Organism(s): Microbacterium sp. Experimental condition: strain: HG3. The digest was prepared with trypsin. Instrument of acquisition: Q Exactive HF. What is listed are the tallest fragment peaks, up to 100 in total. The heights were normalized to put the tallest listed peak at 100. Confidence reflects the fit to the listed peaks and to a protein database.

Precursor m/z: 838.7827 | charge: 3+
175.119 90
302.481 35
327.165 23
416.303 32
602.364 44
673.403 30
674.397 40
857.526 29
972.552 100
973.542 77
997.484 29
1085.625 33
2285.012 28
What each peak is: 175.119 y1; 327.165 b4; 416.303 y3; 602.364 y5; 673.403 y6; 857.526 y8; 972.552 y9; 997.484 b12; 1085.625 y10
Top hit: TPGAAVEGLSGGMSTLIDALAADLKR
Assignment confidence: high
Formula: C107H184N30O37S
Error: +4.1 ppm
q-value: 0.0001
Observed mass: 2513.326 Da
Stretches of unproven order: T1-A4, A5-G12, M13-L16, A19-L20, A22-D23, L24-K25